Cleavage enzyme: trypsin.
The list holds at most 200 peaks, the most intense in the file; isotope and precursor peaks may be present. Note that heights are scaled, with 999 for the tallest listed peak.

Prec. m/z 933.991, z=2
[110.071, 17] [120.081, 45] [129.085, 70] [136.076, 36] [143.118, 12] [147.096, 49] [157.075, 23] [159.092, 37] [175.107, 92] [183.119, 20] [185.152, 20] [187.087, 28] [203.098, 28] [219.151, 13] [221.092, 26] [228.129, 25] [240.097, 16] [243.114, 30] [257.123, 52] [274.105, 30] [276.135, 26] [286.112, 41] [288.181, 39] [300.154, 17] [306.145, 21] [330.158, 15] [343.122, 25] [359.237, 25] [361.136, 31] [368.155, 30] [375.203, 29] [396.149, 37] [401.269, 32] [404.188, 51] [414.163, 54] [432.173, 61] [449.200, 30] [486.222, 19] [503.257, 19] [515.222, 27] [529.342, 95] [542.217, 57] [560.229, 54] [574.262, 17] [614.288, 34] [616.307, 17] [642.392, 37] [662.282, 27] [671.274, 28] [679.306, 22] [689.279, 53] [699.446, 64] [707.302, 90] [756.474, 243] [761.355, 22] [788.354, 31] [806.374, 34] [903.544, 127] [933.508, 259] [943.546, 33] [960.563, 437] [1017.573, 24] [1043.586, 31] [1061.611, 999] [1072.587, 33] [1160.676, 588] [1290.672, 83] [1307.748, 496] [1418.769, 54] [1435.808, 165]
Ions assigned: 529.342 (y5); 699.446 (y7); 756.474 (y8); 903.544 (y9); 960.563 (y10); 1061.611 (y11); 1160.676 (y12); 1307.748 (y13); 1435.808 (y14); 361.136 (b4); 432.173 (b5); 560.229 (b6); 707.302 (b7); 806.374 (b8); 943.546 (y10-NH3); 1418.769 (y14-NH3); 343.122 (b4-H2O); 414.163 (b5-H2O); 542.217 (b6-H2O); 788.354 (b8-H2O); 679.306 (a7); 257.123 (int GAQ); 274.105 (int SEG); 276.135 (int QF); 306.145 (int TGF); 375.203 (int QFV); 120.081 (imm F)
Likeliest peptide: SSEGAQFVTGFGGIGALLR [99%]
Molecular formula: C83H131N23O26
Matched intensity: 71%
Bonds covered: 10 of 18
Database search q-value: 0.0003
Observed mass: 1865.967 Da